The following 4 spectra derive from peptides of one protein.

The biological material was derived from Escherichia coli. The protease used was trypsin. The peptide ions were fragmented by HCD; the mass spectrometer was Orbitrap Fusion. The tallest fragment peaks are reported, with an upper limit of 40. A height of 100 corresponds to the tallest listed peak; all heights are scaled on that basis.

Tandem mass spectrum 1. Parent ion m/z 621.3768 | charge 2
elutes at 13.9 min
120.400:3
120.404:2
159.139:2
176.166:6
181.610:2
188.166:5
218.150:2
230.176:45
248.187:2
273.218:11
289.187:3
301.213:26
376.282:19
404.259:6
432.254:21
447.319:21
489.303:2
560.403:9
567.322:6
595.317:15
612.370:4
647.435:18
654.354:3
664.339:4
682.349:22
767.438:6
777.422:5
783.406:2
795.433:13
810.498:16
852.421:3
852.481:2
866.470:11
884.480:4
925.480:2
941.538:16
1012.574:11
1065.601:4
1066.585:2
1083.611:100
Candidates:
#1 [TMT6plex]-AMYSIAK[TMT6plex] (prob. 0.99)
Explained peaks:
376.282 y(1)
447.319 y(2)
560.403 y(3)
647.435 y(4)
810.498 y(5)
941.538 y(6)
301.213 b(1)
432.254 b(2)
595.317 b(3)
682.349 b(4)
795.433 b(5)
866.470 b(6)
664.339 b(4)-H2O
777.422 b(5)-H2O
273.218 a(1)
404.259 a(2)
567.322 a(3)
654.354 a(4)
767.438 a(5)
612.370 parent-H2O 2+

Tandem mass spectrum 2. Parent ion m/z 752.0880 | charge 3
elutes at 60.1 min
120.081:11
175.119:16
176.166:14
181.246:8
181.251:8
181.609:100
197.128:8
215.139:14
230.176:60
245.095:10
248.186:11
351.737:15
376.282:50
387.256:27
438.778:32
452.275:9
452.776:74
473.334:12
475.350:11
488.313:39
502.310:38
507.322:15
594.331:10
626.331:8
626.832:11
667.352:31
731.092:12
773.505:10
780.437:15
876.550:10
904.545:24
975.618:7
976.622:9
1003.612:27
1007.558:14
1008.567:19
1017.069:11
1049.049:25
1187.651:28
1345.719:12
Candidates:
#1 [TMT6plex]-K[TMT6plex]DAMVPM[Oxidation]GGLLC[Carbamidomethyl]MK[TMT6plex] (prob. 0.99)
Explained peaks:
376.282 y(1)
507.322 y(2)
667.352 y(3)
780.437 y(4)
1007.558 y(7)
626.331 y(9) 2+
351.737 b(2) 2+
773.505 b(3)
387.256 b(3) 2+
904.545 b(4)
452.776 b(4) 2+
1003.612 b(5)
502.310 b(5) 2+
594.331 y(9)-CH4SO 2+
876.550 a(4)
975.618 a(5)
626.832 y(9) 2+ iso1

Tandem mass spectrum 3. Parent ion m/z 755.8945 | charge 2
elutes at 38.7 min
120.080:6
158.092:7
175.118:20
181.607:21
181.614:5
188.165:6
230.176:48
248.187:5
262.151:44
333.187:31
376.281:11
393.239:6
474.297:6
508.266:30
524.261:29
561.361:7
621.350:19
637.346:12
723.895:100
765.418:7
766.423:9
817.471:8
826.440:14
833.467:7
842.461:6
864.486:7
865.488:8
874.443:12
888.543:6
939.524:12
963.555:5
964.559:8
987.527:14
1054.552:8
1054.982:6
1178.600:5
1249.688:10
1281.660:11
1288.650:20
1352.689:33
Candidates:
#1 [TMT6plex]-YDIPVVM[Oxidation]DSAR (prob. 0.99)
Explained peaks:
175.118 y(1)
333.187 y(3)
393.239 b(1)
508.266 b(2)
621.350 b(3)
817.471 b(5)
1178.600 b(8)
158.092 y(1)-NH3
1054.552 y(10)-CH4SO
723.895 parent-CH4SO 2+

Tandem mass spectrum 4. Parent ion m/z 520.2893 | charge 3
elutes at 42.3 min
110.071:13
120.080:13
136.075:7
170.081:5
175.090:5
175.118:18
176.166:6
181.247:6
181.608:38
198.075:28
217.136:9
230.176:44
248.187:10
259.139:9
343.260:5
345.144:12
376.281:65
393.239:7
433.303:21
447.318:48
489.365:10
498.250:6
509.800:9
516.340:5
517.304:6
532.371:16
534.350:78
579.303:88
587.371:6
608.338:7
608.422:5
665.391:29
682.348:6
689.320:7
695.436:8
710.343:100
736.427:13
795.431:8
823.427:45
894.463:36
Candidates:
#1 [TMT6plex]-YADMLAMSAK[TMT6plex] (prob. 0.99)
Explained peaks:
376.281 y(1)
447.318 y(2)
534.350 y(3)
665.391 y(4)
736.427 y(5)
393.239 b(1)
579.303 b(3)
710.343 b(4)
823.427 b(5)
894.463 b(6)
516.340 y(3)-H2O
682.348 a(4)
795.431 a(5)
136.075 Imm-Y

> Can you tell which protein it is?
Tryptophanase (tnaA, Q8XB34).

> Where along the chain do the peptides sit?
AMYSIAK (212-218), YDIPVVMDSAR (220-230), YADMLAMSAK (260-269), KDAMVPMGGLLCMK (270-283).

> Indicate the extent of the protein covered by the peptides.
The covered part amounts to 42 of 471 residues (9%).